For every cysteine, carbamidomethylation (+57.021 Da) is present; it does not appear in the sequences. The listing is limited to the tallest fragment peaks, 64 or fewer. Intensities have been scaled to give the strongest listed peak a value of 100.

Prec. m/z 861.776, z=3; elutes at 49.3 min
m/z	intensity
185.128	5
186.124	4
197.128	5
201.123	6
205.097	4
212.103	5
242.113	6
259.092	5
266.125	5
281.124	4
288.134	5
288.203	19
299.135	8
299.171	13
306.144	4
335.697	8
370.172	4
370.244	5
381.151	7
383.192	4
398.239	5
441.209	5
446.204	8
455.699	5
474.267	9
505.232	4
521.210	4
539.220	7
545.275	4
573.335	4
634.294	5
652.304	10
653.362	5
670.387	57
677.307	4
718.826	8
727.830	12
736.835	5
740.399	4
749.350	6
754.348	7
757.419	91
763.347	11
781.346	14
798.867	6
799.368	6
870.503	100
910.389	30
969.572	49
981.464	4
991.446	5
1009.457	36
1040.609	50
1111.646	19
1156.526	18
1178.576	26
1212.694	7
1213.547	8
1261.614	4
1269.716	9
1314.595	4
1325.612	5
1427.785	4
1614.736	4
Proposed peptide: AGHDGTLEEVFGTGTAAVISPVGELR, probability 0.99
Formula: C112H179N31O39
Calculated mass: 2582.2976 Da
Matched intensity: 82%
Bonds covered: 20 of 25
Neutral mass: 2582.306 Da
Matched peaks: 197.128 PV internal | 201.123 IS internal | 205.097 FG internal | 259.092 EE internal | 266.125 b_3 | 288.134 FGT-H2O internal | 288.203 y_2 | 306.144 FGT internal | 335.697 y_6++ | 381.151 b_4 | 383.192 PVGE internal | 455.699 b_9++ | 474.267 y_4 | 505.232 b_10++ | 521.210 b_6-H2O | 539.220 b_6 | 573.335 y_5 | 634.294 b_7-H2O | 652.304 b_7 | 653.362 y_6-NH3 | 670.387 y_6 | 677.307 b_14-H2O++ | 727.830 b_15-H2O++ | 736.835 b_15++ | 740.399 y_7-NH3 | 757.419 y_7 | 781.346 b_8 | 798.867 b_17-H2O++ | 799.368 b_17-H2O++ M+1 | 870.503 y_8 | 910.389 b_9 | 969.572 y_9 | 981.464 a_10 | 991.446 b_10-H2O | 1009.457 b_10 | 1040.609 y_10 | 1111.646 y_11 | 1156.526 b_11 | 1212.694 y_12 | 1213.547 b_12 | 1269.716 y_13 | 1314.595 b_13 | 1427.785 y_15 | 1614.736 b_17

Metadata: The sample is from Roseburia intestinalis L1-82. Experimental condition: strain: L1-82; genome: PRJNA30005; medium: YCFA with 0.5% glucose; time: mid-exponential phase. For digestion, trypsin was used. Acquisition details: instrument Q Exactive, fragmentation HCD.